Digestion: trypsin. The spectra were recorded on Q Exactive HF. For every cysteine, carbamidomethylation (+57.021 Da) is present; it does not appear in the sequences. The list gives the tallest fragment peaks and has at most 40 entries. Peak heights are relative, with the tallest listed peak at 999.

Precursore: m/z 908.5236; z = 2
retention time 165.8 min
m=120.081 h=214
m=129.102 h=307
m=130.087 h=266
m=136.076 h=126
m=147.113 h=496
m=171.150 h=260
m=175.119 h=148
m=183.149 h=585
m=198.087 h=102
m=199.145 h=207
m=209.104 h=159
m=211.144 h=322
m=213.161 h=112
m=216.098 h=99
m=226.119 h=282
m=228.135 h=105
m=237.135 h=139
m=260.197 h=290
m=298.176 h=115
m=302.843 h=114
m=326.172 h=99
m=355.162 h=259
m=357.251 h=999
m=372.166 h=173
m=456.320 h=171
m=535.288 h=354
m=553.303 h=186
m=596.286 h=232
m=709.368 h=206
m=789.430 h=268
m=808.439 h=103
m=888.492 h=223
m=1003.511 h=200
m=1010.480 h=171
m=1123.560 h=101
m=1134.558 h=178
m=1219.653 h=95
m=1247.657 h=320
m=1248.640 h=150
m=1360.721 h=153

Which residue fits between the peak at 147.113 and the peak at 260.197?
Peak-to-peak difference 113.084; matches leucine or isoleucine (L/I), residue mass 113.084.

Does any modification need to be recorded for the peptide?
Yes; cyclisation to pyroglutamate on the N-terminus.

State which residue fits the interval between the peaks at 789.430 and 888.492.
gap=99.062; residue=valine (V); residue mass=99.068

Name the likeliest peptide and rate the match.
[-17.0265]-QLINTVHVDMLIVPLK 99%

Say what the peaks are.
y1-H2O = 129.102 | y1-NH3 = 130.087 | y1 = 147.113 | int. PL-CO = 183.149 | int. NT-H2O = 198.087 | int. PL = 211.144 | int. IV = 213.161 | int. NT = 216.098 | int. IN = 228.135 | int. VH = 237.135 | y2 = 260.197 | y3 = 357.251 | y4 = 456.320 | b5-H2O = 535.288 | b5 = 553.303 | b7 = 789.430 | b8 = 888.492 | b9 = 1003.511 | b10 = 1134.558 | a11 = 1219.653 | b11 = 1247.657 | b12 = 1360.721

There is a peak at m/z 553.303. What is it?
The annotation at m/z 553.303 is b5, which stands for the first 5 residues (QLINT), charge 1+.

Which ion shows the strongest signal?
For m/z 357.251, the assignment is y3: the last 3 residues (PLK), charge 1+.

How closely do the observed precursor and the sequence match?
Calculation gives m/z 908.5237, hence an error of -0.1 ppm.

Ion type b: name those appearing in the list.
b5, b7, b8, b9, b10, b11 and b12.